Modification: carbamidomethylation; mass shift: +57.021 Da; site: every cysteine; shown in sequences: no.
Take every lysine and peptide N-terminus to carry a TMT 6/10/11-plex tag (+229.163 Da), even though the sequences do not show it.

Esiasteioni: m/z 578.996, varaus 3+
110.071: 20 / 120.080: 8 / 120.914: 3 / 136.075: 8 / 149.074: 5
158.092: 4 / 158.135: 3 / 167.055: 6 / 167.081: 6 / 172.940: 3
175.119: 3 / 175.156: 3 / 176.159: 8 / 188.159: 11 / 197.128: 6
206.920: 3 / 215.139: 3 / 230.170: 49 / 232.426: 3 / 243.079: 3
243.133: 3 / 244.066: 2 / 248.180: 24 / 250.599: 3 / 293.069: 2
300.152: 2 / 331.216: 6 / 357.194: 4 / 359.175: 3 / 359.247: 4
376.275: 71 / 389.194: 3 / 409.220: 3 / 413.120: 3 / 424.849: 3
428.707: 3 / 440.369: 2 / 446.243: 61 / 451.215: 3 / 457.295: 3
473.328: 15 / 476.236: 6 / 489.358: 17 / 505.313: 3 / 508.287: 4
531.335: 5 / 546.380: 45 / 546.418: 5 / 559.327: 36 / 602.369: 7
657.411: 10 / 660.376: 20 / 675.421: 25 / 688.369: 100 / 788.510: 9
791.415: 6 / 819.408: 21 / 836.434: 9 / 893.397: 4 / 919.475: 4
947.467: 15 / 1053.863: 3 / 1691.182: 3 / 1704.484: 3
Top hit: TDLEMQIEGLK - very strong, 99%
Molecular formula: C70[13C]8H133N15[15N]2O24S
Monoisotopic mass: 1733.9639 Da
Matched intensity: 69%
Backbone bonds with an ion: 10 of 10
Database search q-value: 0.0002
Neutral mass: 1733.966 Da
Residues the ladder does not order: none
Assigned peaks: internal LE-28 215.139; tag ion 230.170; internal LE 243.133; internal IEG 300.152; b1 331.216; y1-17 359.247; y1 376.275; b2 446.243; y2 489.358; a3 531.335; y3 546.380; b3 559.327; y4-18 657.411; a4 660.376; y4 675.421; b4 688.369; y5 788.510; a5 791.415; b5 819.408; a6 919.475; b6 947.467

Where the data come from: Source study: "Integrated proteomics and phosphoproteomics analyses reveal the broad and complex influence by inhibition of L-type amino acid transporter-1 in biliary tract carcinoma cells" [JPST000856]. The sample derives from Homo sapiens. The sample: strain: KKU-213; material: biliary tract cancer cells; extract: IMAC phosphopeptide enrichment. The enzyme used for digestion was trypsin. Instrument: Q Exactive.